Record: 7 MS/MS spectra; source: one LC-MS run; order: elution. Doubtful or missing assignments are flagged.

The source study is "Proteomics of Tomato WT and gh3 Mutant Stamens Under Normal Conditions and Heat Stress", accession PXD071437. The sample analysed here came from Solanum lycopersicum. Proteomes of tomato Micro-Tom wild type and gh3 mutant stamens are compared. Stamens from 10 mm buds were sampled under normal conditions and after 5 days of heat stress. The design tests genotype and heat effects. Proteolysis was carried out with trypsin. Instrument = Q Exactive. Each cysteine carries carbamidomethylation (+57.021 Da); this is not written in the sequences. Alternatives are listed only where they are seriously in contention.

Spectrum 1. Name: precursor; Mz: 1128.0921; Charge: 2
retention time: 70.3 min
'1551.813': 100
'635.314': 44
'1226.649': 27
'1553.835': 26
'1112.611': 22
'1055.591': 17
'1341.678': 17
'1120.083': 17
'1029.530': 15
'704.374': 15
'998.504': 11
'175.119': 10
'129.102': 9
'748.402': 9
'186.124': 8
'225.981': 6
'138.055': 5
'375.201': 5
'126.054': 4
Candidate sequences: {"IFNGSGKPIDNGPPILPEAYR": 0.90}
PTMs: none; Calculated mass: 2254.1746 Da; Matched intensity: 79%; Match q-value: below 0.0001
Peaks accounted for: 175.119 y1, 635.314 y5, 748.402 y6, 1055.591 y9, 1112.611 y10, 1226.649 y11, 1341.678 y12, 1551.813 y14, 375.201 b3, 704.374 b7, 1029.530 b10, 186.124 internal-GK

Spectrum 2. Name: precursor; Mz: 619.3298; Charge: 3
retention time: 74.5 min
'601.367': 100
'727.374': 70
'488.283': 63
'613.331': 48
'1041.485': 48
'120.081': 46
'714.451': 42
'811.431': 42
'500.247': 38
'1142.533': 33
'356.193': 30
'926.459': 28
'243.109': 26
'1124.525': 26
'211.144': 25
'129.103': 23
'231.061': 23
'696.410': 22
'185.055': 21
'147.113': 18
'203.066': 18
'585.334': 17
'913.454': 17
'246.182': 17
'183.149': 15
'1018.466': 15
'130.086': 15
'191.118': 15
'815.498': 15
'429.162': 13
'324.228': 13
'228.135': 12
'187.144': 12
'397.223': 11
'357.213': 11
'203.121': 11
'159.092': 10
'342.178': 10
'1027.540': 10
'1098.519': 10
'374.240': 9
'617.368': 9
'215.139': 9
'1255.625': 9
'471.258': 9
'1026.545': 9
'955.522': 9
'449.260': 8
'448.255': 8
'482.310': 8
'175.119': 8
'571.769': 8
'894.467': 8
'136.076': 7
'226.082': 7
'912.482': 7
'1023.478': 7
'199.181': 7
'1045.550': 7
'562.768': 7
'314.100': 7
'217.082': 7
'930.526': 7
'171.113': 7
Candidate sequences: {"DDLRLPTDDTLLNQVK": 0.99}
PTMs: none; Calculated mass: 1854.9687 Da; Matched intensity: 70%; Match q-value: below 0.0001
Peaks accounted for: 147.113 y1, 246.182 y2, 374.240 y3, 488.283 y4, 601.367 y5, 714.451 y6, 815.498 y7, 930.526 y8, 1045.550 y9, 231.061 b2, 500.247 b4, 613.331 b5, 811.431 b7, 926.459 b8, 1041.485 b9, 1142.533 b10, 571.769 b10(2+), 1255.625 b11, 129.103 y1-H2O, 130.086 y1-NH3, 357.213 y3-NH3, 471.258 y4-NH3, 1027.540 y9-H2O, 1023.478 b9-H2O, 1124.525 b10-H2O, 562.768 b10-H2O(2+), 203.066 a2, 585.334 a5, 183.149 internal-LP-CO, 187.144 internal-TL-CO, 211.144 internal-LP, 215.139 internal-TL, 217.082 internal-TD, 228.135 internal-LN, 243.109 internal-NQ, 342.178 internal-NQV, 356.193 internal-LNQ, 429.162 internal-PTDD

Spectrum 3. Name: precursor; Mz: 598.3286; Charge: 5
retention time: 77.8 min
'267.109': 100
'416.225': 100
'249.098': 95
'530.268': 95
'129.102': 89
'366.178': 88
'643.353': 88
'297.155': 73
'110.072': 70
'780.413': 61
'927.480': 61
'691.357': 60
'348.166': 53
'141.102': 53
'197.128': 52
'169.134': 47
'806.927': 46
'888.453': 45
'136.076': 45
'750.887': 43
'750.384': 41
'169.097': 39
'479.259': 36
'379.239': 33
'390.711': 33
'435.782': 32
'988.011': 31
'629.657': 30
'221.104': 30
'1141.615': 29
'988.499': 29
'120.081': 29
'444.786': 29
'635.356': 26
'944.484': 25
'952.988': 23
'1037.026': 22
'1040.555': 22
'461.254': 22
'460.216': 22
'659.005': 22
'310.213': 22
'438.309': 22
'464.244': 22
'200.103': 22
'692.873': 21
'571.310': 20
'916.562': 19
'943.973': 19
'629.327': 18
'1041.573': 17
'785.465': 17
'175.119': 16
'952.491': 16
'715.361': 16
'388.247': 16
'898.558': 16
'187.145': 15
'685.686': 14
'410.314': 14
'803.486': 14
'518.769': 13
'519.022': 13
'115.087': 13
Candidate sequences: {"EHVIKPVIPAQYLDDKTIFHLNPSGR": 0.99}
PTMs: none; Calculated mass: 2986.6029 Da; Matched intensity: 79%; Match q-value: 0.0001
Peaks accounted for: 175.119 y1, 416.225 y4, 530.268 y5, 643.353 y6, 780.413 y7, 390.711 y7(2+), 927.480 y8, 464.244 y8(2+), 1040.555 y9, 1141.615 y10, 571.310 y10(2+), 635.356 y11(2+), 692.873 y12(2+), 750.384 y13(2+), 806.927 y14(2+), 888.453 y15(2+), 952.491 y16(2+), 988.011 y17(2+), 659.005 y17(3+), 691.357 y18(3+), 267.109 b2, 366.178 b3, 479.259 b4, 803.486 b7, 916.562 b8, 200.103 y4-NH3(2+), 943.973 y16-NH3(2+), 249.098 b2-H2O, 348.166 b3-H2O, 461.254 b4-H2O, 785.465 b7-H2O, 898.558 b8-H2O, 141.102 internal-PA-CO, 169.097 internal-PA, 169.134 internal-PV-CO, 197.128 internal-PV, 297.155 internal-PAQ, 310.213 internal-PVI, 438.309 internal-VIKP, 110.072 immonium H, 120.081 immonium F, 136.076 immonium Y, 750.887 y13(2+) M+1, 952.988 y16(2+) M+1

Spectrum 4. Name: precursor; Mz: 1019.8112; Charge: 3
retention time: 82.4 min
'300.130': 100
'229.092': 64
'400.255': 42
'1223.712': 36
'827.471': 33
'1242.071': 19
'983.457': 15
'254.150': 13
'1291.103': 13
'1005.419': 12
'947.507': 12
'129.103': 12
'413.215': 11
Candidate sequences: {"NNAIVCNIGHFDNEIDM[Oxidation]HGLETFPGVK": 0.60}
Peaks accounted for: 400.255 y4, 229.092 b2, 300.130 b3, 413.215 b4, 129.103 y1-H2O, 254.150 internal-PGV

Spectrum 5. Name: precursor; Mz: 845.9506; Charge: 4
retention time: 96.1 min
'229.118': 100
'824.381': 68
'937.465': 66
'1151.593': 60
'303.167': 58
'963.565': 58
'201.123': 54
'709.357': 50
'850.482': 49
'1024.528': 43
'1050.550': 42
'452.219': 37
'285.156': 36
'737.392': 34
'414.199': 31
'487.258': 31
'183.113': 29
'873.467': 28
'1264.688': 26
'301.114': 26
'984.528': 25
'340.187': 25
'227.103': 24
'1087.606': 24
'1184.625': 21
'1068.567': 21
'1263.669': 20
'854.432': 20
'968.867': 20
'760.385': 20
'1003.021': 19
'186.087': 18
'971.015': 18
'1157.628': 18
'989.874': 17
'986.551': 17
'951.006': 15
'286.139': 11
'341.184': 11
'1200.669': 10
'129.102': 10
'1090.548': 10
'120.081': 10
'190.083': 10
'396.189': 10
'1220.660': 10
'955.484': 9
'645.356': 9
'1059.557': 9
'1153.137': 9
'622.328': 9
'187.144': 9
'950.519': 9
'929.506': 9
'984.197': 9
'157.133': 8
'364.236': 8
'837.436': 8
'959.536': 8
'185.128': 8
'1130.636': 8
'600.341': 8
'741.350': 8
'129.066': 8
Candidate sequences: {"LDGQPELFIHIIPDKANNTLTIIDSGIGM[Oxidation]TK": 0.90}
PTMs: oxidation on M29; Calculated mass: 3379.7697 Da; Matched intensity: 63%; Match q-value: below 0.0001
Peaks accounted for: 452.219 y4, 622.328 y6, 709.357 y7, 824.381 y8, 937.465 y9, 1050.550 y10, 1151.593 y11, 1264.688 y12, 1003.021 y19(2+), 1059.557 y20(2+), 1184.625 y22(2+), 989.874 y27(3+), 229.118 b2, 286.139 b3, 414.199 b4, 1263.669 b11, 129.102 y1-H2O, 645.356 y7-CH4SO, 760.385 y8-CH4SO, 873.467 y9-CH4SO, 986.551 y10-CH4SO, 1087.606 y11-CH4SO, 971.015 y19-CH4SO(2+), 396.189 b4-H2O, 1157.628 b21-NH3(2+), 201.123 a2, 186.087 internal-GQ, 227.103 internal-PE, 301.114 internal-DGQ, 340.187 internal-PEL, 341.184 internal-PDK, 364.236 internal-IHI, 487.258 internal-PELF, 600.341 internal-PELFI, 120.081 immonium F

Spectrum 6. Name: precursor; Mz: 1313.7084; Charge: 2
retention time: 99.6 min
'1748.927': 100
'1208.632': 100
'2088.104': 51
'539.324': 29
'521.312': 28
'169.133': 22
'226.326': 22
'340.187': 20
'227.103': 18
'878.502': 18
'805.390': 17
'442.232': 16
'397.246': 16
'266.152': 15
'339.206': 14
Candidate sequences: {"AAPVSLPEIPGSTVVPFTTMQVAVSK": 0.60}
Peaks accounted for: 1208.632 y11, 1748.927 y17, 2088.104 y20, 339.206 b4, 539.324 b6, 878.502 b9, 521.312 b6-H2O, 227.103 internal-PE, 340.187 internal-LPE, 397.246 internal-PVSL, 442.232 internal-PGSTV

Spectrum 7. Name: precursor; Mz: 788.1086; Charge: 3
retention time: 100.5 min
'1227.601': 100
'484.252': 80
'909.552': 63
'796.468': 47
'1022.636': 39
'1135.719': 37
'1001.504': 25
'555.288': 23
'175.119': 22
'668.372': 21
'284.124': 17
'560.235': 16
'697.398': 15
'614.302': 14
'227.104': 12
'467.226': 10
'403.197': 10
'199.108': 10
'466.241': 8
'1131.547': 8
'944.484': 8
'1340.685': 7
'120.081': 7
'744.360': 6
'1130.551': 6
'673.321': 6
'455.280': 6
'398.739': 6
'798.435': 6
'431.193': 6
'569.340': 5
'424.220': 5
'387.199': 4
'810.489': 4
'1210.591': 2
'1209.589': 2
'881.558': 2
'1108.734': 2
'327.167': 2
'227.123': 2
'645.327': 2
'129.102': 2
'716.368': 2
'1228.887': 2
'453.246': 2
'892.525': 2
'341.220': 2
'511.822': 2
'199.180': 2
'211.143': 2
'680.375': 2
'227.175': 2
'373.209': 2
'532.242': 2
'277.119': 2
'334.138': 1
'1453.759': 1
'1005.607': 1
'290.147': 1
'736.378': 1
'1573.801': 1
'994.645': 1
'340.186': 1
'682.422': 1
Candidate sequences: {"KGGLNVGAVLILPEGFELAPPDR": 0.99}
PTMs: none; Calculated mass: 2361.3056 Da; Matched intensity: 93%; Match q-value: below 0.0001
Peaks accounted for: 175.119 y1, 290.147 y2, 387.199 y3, 484.252 y4, 555.288 y5, 668.372 y6, 944.484 y8, 1001.504 y9, 1130.551 y10, 1227.601 y11, 614.302 y11(2+), 1340.685 y12, 1453.759 y13, 569.340 b6, 697.398 b8, 796.468 b9, 398.739 b9(2+), 909.552 b10, 455.280 b10(2+), 1022.636 b11, 511.822 b11(2+), 1135.719 b12, 466.241 y4-H2O, 467.226 y4-NH3, 1209.589 y11-H2O, 453.246 b5-NH3, 680.375 b8-NH3, 892.525 b10-NH3, 1005.607 b11-NH3, 881.558 a10, 994.645 a11, 199.108 internal-PE-CO, 199.180 internal-LI-CO, 211.143 internal-LP, 227.104 internal-PE, 227.175 internal-LI, 277.119 internal-FE, 284.124 internal-PEG, 334.138 internal-EGF, 340.186 internal-LPE, 341.220 internal-GAVL, 431.193 internal-PEGF, 560.235 internal-PEGFE, 673.321 internal-PEGFEL, 120.081 immonium F, 1131.547 y10 M+1, 1210.591 y11-H2O M+1